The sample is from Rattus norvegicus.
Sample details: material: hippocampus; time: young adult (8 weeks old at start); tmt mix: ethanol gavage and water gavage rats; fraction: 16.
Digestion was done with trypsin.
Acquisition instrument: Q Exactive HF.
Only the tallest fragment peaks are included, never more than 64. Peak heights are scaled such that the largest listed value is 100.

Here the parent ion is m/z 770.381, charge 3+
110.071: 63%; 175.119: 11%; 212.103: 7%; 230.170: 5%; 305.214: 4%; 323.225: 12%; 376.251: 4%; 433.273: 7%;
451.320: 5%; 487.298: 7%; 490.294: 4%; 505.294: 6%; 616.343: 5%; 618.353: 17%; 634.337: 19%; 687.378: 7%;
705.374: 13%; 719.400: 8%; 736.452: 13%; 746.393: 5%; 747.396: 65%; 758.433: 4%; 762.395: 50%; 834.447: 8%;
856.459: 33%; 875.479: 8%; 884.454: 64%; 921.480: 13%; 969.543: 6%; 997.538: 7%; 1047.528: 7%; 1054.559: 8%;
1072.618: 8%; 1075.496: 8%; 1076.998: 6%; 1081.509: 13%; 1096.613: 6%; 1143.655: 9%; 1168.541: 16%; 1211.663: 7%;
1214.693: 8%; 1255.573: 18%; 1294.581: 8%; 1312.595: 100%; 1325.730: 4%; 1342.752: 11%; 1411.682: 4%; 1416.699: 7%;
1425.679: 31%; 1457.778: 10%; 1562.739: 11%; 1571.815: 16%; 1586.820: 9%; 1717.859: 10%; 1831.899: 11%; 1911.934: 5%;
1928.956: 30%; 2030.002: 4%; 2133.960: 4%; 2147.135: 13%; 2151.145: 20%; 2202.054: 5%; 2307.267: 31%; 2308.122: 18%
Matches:
* [TMTpro]-QGQEHIGSSC[Carbamidomethyl]SFAEQALR (confidence 99%)
Formula: C90[13C]7H154N28[15N]2O33S; Calculated monoisotopic mass: 2308.1191 Da; Backbone bonds with an ion: 15 of 17; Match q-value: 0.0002; Protein's organism: Rattus norvegicus
Peak labels: 175.119 is y1, 487.298 is y4, 616.343 is y5, 687.378 is y6, 834.447 is y7, 921.480 is y8, 1081.509 is y9, 1168.541 is y10, 1255.573 is y11, 1312.595 is y12, 1425.679 is y13, 1562.739 is y14, 433.273 is b1, 490.294 is b2, 618.353 is b3, 747.396 is b4, 884.454 is b5, 997.538 is b6, 1054.559 is b7, 1294.581 is y12-H2O, 719.400 is a4, 856.459 is a5, 969.543 is a6, 110.071 is immonium H, 305.214 is intact tag